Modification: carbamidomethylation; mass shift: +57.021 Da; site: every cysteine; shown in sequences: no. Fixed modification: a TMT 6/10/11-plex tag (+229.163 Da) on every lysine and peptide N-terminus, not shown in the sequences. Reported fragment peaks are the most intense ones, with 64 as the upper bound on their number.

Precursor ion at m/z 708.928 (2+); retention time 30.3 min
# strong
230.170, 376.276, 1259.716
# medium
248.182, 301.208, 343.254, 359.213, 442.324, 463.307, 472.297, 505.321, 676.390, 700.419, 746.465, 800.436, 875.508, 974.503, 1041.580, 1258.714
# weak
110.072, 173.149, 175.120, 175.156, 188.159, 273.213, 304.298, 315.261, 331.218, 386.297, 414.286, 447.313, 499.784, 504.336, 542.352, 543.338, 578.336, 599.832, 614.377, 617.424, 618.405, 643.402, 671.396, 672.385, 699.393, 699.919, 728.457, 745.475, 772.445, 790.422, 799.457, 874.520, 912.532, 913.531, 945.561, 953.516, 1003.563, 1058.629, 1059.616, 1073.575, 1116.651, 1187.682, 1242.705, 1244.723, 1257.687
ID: ALQEQLEK (0.85)
PTMs: only the fixed ones
Molecular formula: C57[13C]8H111N13[15N]2O19
Bonds covered: 7 of 7
Order not fixed by the main ion series: none
Identified fragments: 230.170 cleaved tag; 273.213 a1+; 301.208 b1+; 376.276 y1+; 386.297 a2+; 505.321 y2+; 542.352 b3+; 618.405 y3+; 643.402 a4+; 671.396 b4+; 699.919 precursor-H2O++; 700.419 precursor-NH3++; 728.457 y4-H2O+; 746.465 y4+; 799.457 b5+; 875.508 y5+; 912.532 b6+; 1003.563 y6+; 1041.580 b7+; 1116.651 y7+

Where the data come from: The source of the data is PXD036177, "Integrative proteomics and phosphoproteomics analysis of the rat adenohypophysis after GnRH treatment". organism=Rattus norvegicus. Sample details: material: adenohypophysis; multiplexed conditions: negative control and GnRH (gonadorelin) treated. The proteins underwent trypsin digestion. Which instrument and fragmentation? Q Exactive HF and HCD.